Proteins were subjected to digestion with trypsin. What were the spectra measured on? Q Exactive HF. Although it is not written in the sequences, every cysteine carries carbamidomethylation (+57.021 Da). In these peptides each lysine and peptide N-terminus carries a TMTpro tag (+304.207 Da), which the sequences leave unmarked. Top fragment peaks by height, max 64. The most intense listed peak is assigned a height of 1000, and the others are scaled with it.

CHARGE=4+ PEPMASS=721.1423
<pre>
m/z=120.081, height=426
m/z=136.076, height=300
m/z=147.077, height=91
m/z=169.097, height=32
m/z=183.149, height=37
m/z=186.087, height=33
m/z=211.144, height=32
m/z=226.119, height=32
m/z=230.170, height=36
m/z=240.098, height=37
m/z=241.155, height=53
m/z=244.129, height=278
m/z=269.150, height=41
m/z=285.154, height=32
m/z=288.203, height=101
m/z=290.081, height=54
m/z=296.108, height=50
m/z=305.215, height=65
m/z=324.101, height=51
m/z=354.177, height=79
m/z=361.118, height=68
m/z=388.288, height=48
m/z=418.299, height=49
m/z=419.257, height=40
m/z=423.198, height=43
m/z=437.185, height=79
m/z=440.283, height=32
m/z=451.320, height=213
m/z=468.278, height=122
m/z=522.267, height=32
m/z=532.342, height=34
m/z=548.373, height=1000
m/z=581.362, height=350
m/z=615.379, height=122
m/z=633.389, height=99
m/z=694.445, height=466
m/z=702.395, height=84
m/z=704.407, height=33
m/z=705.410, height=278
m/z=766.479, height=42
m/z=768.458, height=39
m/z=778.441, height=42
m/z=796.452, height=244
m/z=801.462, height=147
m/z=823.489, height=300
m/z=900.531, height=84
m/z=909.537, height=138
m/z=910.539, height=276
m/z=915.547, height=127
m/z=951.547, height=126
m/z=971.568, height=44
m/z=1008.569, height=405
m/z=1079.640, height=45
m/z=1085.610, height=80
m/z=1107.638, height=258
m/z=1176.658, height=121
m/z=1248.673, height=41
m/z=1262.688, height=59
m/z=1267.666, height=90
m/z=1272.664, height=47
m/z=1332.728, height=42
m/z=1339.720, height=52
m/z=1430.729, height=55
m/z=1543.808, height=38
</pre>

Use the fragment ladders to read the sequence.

Charge 4+ and m/z 721.1423 put the neutral mass of the precursor at 2880.540 Da.

y ladder from the C-terminus, baseline water + proton = 19.018:
y1 451.320: +432.302 = K(+304.21)
y2 548.373: +97.053 = P
y4 766.479: +218.106 = possibly A + F (order not shown)
The gap from the last y ion to the whole peptide (MH+) is 2115.07, which corresponds to a stretch of undetermined residues

From a start of one proton (1.007), the b ions read from the N-terminal end:
b1 468.278: +467.271 = Y with the terminal +304.21
b2 581.362: +113.084 = L/I
b3 694.445: +113.083 = L/I
b4 823.489: +129.044 = E
b5 951.547: +128.058 = Q
b6 1008.569: +57.022 = G
b7 1107.638: +99.069 = V
b8 1267.666: +160.028 = C(+57.02)
b9 1430.729: +163.063 = Y
b10 1543.808: +113.079 = L/I

Between the cleavages of b 1543.808 and y 766.479, by the precursor mass: 572.27 = a stretch of undetermined residues

That gives YLLEQGVCYL[gap 572.27][gap 218.106]PK; these steps do not settle the rest. Read L as L or I.

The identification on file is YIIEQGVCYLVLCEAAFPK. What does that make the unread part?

The gap of 572.27 is VLC[+57.0215]EA, calculated 572.263.
The gap of 218.106 is AF, calculated 218.106.
Calculated mass 2880.541 Da; observed 2880.540 Da.

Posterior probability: 99%
Interpreted peaks:
- y2, 548.373
- b3, 694.445
- immonium F, 120.081
- b6, 1008.569
- b2, 581.362
- immonium Y, 136.076
- b4, 823.489
- b7, 1107.638
- y1, 451.320
- b5, 951.547
- b1, 468.278
- b8, 1267.666
- int. CYL, 437.185
- int. CEA, 361.118
- tag ion, 305.215
- b9, 1430.729
- int. CE, 290.081
- int. CY, 324.101
- int. CY-CO, 296.108
- a7, 1079.640
- y4, 766.479
- y5++, 419.257
- b10, 1543.808
- int. QG, 186.087
- a1, 440.283
- int. QGV, 285.154